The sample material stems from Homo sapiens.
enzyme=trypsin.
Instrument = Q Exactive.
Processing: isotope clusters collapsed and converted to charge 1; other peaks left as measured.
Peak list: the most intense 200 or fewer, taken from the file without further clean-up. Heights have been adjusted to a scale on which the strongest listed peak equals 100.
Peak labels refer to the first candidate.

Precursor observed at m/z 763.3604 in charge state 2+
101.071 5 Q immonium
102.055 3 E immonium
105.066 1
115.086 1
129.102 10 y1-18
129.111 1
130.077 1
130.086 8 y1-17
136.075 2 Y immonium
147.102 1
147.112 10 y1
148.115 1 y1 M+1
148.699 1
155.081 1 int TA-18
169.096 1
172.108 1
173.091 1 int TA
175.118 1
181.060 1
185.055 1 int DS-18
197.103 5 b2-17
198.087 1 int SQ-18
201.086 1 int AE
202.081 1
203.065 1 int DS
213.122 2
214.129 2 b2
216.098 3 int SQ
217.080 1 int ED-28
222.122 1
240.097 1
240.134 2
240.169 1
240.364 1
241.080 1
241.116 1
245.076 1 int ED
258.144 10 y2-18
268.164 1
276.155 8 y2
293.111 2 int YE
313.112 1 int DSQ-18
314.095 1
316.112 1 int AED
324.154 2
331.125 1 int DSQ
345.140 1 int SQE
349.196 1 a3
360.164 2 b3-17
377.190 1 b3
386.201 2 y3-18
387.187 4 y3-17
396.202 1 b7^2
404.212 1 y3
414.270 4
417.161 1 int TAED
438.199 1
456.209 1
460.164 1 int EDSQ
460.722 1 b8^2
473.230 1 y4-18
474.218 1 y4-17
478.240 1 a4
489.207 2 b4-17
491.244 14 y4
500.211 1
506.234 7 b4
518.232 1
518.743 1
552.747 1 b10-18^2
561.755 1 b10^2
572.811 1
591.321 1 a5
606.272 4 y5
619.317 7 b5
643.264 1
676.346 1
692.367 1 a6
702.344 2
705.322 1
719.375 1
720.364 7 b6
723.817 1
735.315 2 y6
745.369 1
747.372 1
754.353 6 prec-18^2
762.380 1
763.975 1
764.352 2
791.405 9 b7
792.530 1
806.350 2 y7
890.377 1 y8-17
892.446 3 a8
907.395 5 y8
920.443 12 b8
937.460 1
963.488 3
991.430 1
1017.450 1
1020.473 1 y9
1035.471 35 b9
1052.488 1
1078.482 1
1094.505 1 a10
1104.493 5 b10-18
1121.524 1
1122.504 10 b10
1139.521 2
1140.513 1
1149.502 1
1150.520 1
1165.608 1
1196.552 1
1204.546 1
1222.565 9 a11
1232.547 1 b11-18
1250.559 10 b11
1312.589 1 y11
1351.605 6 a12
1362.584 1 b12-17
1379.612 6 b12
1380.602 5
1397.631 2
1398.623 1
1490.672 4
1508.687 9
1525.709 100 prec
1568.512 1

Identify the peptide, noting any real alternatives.
GRYEITAEDSQEK
Match probability: 99%

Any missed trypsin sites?
Missed after R2; count 1.

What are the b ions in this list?
b2, b3, b4, b5, b6, b7, b8, b9, b10, b11 and b12.

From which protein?
Phosphorylated adapter RNA export protein (PHAX, Q9H814), residues 217 to 229.